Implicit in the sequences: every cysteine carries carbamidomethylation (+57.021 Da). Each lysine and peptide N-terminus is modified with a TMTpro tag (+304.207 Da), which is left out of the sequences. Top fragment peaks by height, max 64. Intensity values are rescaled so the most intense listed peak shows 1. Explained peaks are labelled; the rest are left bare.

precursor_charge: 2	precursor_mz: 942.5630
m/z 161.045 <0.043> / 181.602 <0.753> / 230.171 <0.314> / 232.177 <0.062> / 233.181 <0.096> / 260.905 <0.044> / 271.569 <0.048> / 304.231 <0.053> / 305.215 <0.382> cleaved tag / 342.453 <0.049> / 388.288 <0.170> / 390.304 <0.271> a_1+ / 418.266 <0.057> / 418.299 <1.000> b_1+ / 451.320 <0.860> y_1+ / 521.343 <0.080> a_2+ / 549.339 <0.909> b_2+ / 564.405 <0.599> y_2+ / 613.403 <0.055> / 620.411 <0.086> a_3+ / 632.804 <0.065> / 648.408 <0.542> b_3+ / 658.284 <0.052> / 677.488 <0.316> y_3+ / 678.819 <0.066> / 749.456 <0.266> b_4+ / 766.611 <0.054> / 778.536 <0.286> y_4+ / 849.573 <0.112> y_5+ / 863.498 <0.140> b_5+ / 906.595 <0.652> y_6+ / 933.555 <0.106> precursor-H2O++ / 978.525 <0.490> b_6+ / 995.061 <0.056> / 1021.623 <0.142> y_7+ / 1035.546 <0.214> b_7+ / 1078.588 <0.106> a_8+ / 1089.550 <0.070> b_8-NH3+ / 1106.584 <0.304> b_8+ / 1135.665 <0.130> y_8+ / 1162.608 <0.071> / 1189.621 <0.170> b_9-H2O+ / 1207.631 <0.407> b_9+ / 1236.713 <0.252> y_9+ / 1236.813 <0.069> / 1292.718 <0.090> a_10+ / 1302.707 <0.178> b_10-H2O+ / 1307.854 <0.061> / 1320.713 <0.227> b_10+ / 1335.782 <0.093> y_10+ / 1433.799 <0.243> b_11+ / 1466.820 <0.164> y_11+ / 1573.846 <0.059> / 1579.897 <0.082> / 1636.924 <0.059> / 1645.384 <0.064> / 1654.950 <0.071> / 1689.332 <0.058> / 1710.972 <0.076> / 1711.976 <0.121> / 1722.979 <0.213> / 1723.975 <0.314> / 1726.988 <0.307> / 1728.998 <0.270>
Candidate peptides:
1. LMVTNDGATILK (confidence 99%)
Precursor error: +3.6 ppm
Bonds covered: 11 of 11
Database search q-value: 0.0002
Observed mass: 1883.111 Da
Termini: one end was not made by the enzyme

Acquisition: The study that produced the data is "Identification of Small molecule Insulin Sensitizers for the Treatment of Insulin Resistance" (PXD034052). Species: Mus musculus. Reduction, alkylation, SP3 cleanup, trypsin/Lys-C digestion, TMTpro-16plex labelling, pooling, basic pH reverse-phase fractionation (24 fractions, 12 analysed), stage-tip desalting, LC-MS/MS on Orbitrap Eclipse. Sample details: multiplex: pooled TMTpro-16plex channels of mixed experimental conditions. Peptides were produced with trypsin as the protease. Spectra from Orbitrap Eclipse, fragmentation method HCD.